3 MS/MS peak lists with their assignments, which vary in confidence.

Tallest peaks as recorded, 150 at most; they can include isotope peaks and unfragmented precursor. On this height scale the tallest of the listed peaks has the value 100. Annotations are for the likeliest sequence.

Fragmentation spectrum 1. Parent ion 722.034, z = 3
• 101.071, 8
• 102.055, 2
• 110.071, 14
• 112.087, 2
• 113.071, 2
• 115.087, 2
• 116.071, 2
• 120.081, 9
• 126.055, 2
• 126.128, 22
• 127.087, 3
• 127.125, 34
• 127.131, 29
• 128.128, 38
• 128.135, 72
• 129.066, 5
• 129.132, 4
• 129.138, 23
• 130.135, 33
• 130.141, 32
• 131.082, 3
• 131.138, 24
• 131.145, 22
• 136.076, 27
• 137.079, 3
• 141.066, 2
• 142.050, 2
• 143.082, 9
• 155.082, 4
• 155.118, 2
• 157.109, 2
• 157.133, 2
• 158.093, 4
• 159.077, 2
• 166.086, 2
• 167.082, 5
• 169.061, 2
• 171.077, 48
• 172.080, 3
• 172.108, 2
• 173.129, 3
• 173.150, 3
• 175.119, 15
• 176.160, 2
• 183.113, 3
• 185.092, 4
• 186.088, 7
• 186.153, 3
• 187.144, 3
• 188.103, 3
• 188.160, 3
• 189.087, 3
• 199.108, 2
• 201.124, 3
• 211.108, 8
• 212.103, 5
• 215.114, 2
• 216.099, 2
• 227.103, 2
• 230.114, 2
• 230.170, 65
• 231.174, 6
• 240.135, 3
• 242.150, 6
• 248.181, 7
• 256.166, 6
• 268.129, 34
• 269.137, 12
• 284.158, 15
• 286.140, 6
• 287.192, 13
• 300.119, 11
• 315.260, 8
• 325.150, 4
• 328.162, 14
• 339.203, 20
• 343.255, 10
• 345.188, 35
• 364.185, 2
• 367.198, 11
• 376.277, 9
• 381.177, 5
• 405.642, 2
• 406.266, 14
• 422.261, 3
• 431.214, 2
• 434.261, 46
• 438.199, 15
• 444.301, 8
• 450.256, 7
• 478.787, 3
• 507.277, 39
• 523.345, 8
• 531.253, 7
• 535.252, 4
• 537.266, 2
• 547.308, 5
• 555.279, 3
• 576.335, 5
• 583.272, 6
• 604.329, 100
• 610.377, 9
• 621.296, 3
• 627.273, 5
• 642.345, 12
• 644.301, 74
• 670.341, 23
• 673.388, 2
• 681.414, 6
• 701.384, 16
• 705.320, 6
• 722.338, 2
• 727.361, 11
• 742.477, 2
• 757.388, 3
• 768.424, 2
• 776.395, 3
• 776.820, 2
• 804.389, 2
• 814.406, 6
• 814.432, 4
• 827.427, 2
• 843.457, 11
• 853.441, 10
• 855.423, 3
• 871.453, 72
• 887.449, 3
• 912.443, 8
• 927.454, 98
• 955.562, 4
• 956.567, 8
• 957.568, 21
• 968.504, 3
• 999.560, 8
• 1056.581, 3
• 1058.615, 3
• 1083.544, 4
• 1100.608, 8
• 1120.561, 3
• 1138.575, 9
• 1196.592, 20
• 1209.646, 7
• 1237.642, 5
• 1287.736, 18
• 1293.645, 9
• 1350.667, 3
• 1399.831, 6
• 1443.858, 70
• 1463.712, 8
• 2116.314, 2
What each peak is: 175.119 [y1] | 345.188 [y3] | 531.253 [y5] | 644.301 [y6] | 757.388 [y7] | 814.406 [y8] | 927.454 [y9] | 1083.544 [y11] | 1196.592 [y12] | 1293.645 [y13] | 1463.712 [y15] | 287.192 [b1] | 434.261 [b2] | 547.308 [b3] | 604.329 [b4] | 701.384 [b5] | 814.432 [b6] | 871.453 [b7] | 968.504 [b8] | 1138.575 [b10] | 1237.642 [b11] | 157.109 [y1-H2O] | 158.093 [y1-NH3] | 215.114 [y2-NH3] | 328.162 [y3-NH3] | 627.273 [y6-NH3] | 853.441 [b7-H2O] | 1120.561 [b10-H2O] | 406.266 [a2] | 576.335 [a4] | 673.388 [a5] | 843.457 [a7] | 1209.646 [a11] | 127.087 [internal-GP-CO] | 143.082 [internal-P[Oxidation]G-CO] | 155.082 [internal-GP] | 171.077 [internal-P[Oxidation]G] | 183.113 [internal-PP[Oxidation]-CO] | 211.108 [internal-PP[Oxidation]] | 268.129 [internal-P[Oxidation]GP] | 284.158 [internal-P[Oxidation]GL] | 300.119 [internal-P[Oxidation]GE] | 325.150 [internal-GPP[Oxidation]G] | 367.198 [internal-PP[Oxidation]GV] | 381.177 [internal-P[Oxidation]GPP[Oxidation]] | 438.199 [internal-P[Oxidation]GPP[Oxidation]G] | 535.252 [internal-P[Oxidation]GPP[Oxidation]GP] | 537.266 [internal-P[Oxidation]GPP[Oxidation]GV] | 583.272 [internal-P[Oxidation]GLP[Oxidation]GE] | 102.055 [E immonium] | 112.087 [R-NH3 immonium] | 120.081 [F immonium] | 230.170 [intact tag] | 126.128 [reporter] | 127.125 [reporter] | 127.131 [reporter] | 128.128 [reporter] | 128.135 [reporter] | 129.132 [reporter] | 129.138 [reporter] | 130.135 [reporter] | 130.141 [reporter] | 131.138 [reporter] | 131.145 [reporter] | 172.080 [internal-P[Oxidation]G isotope] | 231.174 [intact tag isotope]
Possible identities:
* [TMT6plex]-GFP[Oxidation]GPP[Oxidation]GPP[Oxidation]GVP[Oxidation]GLP[Oxidation]GEP[Oxidation]GR (confidence 75%)
Precursor neutral mass: 2163.080 Da

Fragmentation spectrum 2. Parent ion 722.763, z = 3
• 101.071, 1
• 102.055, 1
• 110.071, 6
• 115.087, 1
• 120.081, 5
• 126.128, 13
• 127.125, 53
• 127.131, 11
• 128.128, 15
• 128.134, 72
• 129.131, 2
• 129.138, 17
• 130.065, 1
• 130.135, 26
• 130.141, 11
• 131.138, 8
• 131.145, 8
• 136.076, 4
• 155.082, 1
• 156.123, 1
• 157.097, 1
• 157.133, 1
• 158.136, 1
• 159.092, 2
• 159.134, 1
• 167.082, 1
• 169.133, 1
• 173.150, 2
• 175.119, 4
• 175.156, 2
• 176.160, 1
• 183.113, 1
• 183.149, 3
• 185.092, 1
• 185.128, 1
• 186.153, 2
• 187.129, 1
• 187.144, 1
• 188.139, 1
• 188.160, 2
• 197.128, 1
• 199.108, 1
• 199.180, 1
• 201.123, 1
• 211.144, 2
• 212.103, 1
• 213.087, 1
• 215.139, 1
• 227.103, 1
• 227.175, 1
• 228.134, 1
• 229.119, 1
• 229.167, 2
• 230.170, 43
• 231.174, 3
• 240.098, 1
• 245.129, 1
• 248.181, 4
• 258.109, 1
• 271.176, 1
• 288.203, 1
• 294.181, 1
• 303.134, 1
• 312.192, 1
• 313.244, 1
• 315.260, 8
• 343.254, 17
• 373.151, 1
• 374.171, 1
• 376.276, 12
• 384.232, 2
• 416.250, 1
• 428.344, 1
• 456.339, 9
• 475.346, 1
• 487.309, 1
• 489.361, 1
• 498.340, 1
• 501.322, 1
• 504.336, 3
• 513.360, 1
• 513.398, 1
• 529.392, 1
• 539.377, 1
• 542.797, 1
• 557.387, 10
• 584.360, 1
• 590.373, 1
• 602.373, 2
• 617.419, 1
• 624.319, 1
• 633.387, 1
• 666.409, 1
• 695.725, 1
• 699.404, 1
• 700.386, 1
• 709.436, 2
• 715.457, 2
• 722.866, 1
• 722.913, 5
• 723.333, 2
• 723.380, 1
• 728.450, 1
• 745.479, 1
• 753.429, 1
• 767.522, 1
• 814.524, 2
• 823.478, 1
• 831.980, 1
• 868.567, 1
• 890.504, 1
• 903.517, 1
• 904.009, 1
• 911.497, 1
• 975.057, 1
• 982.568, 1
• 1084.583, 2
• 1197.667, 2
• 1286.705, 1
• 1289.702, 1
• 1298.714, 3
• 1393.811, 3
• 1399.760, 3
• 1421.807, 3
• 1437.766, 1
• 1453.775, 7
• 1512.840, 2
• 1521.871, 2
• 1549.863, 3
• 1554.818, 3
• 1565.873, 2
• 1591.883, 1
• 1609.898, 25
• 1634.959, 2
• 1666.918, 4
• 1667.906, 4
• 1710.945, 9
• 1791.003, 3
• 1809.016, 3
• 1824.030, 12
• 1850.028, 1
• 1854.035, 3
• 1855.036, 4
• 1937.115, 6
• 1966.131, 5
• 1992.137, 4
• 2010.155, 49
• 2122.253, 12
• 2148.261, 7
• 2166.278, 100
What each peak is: 376.276 [y1] | 504.336 [y2] | 617.419 [y3] | 745.479 [y4] | 1084.583 [y7] | 542.797 [y7++] | 1197.667 [y8] | 1298.714 [y9] | 1399.760 [y10] | 700.386 [y10++] | 1512.840 [y11] | 1609.898 [y12] | 1710.945 [y13] | 1824.030 [y14] | 343.254 [b1] | 456.339 [b2] | 557.387 [b3] | 767.522 [b5] | 868.567 [b6] | 1421.807 [b11] | 1549.863 [b12] | 1791.003 [b14] | 487.309 [y2-NH3] | 728.450 [y4-NH3] | 1591.883 [y12-H2O] | 903.517 [y14-H2O++] | 904.009 [y14-NH3++] | 539.377 [b3-H2O] | 315.260 [a1] | 428.344 [a2] | 529.392 [a3] | 1393.811 [a11] | 1521.871 [a12] | 2166.278 [precursor] | 294.181 [internal-LTP-H2O] | 312.192 [internal-LTP] | 101.071 [Q immonium] | 230.170 [intact tag] | 126.128 [reporter] | 127.125 [reporter] | 127.131 [reporter] | 128.128 [reporter] | 128.134 [reporter] | 129.131 [reporter] | 129.138 [reporter] | 130.135 [reporter] | 130.141 [reporter] | 131.138 [reporter] | 131.145 [reporter] | 231.174 [intact tag isotope]
Possible identities:
* [TMT6plex]-LLTPITTLTSEQIQK[TMT6plex], carrying a sodium ion in place of a proton (+21.982 Da) at an undetermined site (confidence 90%)
Precursor neutral mass: 2165.267 Da

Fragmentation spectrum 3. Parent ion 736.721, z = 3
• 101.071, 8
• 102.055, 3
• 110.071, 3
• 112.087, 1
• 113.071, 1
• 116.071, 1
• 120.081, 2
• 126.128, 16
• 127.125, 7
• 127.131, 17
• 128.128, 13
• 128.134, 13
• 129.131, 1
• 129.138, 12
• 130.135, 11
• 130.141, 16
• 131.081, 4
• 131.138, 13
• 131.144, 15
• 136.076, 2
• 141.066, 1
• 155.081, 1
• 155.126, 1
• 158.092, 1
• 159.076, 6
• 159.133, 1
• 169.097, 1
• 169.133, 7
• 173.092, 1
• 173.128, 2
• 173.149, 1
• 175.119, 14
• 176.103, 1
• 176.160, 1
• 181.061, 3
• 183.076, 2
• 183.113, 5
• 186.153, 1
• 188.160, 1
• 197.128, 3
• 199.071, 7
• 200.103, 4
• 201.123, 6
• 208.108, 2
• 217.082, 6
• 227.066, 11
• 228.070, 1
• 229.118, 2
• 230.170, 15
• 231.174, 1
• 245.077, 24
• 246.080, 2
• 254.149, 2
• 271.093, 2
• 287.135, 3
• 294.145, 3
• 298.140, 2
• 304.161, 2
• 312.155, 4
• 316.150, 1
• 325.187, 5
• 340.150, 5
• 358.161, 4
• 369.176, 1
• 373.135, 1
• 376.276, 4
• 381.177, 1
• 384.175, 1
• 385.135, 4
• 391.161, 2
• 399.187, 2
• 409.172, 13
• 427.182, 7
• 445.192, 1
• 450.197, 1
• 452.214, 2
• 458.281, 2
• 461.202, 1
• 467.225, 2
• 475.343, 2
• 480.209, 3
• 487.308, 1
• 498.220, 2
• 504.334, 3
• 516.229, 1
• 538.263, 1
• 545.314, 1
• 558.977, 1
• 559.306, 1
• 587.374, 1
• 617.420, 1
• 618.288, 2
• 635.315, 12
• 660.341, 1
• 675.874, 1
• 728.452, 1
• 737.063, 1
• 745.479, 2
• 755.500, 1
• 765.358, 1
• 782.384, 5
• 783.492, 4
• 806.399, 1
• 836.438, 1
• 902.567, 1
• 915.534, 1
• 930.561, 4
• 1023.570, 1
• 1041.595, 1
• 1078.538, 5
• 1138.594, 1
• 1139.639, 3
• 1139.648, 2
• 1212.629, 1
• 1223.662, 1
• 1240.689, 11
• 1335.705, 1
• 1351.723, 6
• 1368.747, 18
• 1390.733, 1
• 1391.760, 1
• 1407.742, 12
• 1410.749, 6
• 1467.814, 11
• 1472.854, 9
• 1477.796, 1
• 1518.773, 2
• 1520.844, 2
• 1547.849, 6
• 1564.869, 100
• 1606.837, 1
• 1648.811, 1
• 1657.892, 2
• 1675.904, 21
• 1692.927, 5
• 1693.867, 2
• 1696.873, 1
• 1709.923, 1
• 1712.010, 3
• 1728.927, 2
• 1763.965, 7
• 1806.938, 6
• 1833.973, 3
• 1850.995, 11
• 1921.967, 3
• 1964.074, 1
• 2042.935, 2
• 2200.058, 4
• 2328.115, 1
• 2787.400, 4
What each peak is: 175.119 [y1] | 304.161 [y2] | 467.225 [y3] | 538.263 [y4] | 635.315 [y5] | 782.384 [y6] | 1139.639 [y7] | 1240.689 [y8] | 1368.747 [y9] | 1467.814 [y10] | 1564.869 [y11] | 1692.927 [y12] | 1763.965 [y13] | 1850.995 [y14] | 1964.074 [y15] | 245.077 [b2] | 358.161 [b3] | 445.192 [b4] | 516.229 [b5] | 158.092 [y1-NH3] | 287.135 [y2-NH3] | 450.197 [y3-NH3] | 618.288 [y5-NH3] | 765.358 [y6-NH3] | 1223.662 [y8-NH3] | 1351.723 [y9-NH3] | 675.874 [y9-H2O++] | 1547.849 [y11-NH3] | 1675.904 [y12-NH3] | 1833.973 [y14-NH3] | 227.066 [b2-H2O] | 340.150 [b3-H2O] | 427.182 [b4-H2O] | 498.220 [b5-H2O] | 102.055 [a1] | 217.082 [a2] | 131.081 [internal-SA-CO] | 141.066 [internal-SA-H2O] | 159.076 [internal-SA] | 169.097 [internal-PA] | 169.133 [internal-PV-CO] | 173.128 [internal-LS-CO] | 183.113 [internal-LS-H2O] | 197.128 [internal-PV] | 200.103 [internal-AQ] | 201.123 [internal-LS] | 229.118 [internal-DL] | 298.140 [internal-DLS-H2O] | 316.150 [internal-DLS] | 325.187 [internal-QPV] | 461.202 [internal-PAYE] | 587.374 [internal-QTK[TMT6plex]] | 783.492 [internal-PVQTK[TMT6plex]] | 930.561 [internal-PVQTK[TMT6plex]F] | 101.071 [Q immonium] | 112.087 [R-NH3 immonium] | 120.081 [F immonium] | 136.076 [Y immonium] | 230.170 [intact tag] | 126.128 [reporter] | 127.125 [reporter] | 127.131 [reporter] | 128.128 [reporter] | 128.134 [reporter] | 129.131 [reporter] | 129.138 [reporter] | 130.135 [reporter] | 130.141 [reporter] | 131.138 [reporter] | 131.144 [reporter] | 228.070 [b2-H2O isotope] | 231.174 [intact tag isotope] | 246.080 [b2 isotope]
Possible identities:
* EDLSAQPVQTK[TMT6plex]FPAYER (confidence 99%)
Mods: a TMT 6/10/11-plex tag on K11
Precursor neutral mass: 2207.141 Da

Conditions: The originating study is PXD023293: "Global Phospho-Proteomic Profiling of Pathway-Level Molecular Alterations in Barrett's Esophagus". The sample material stems from Homo sapiens. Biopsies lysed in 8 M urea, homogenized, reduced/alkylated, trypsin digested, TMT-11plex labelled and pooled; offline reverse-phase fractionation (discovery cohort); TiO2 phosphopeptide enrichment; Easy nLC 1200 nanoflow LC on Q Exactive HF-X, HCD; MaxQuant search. Protease used: trypsin. Spectra from Q Exactive HF-X. The peak lists were processed by MaxQuant, which moves fragments of known charge to their 1+ m/z.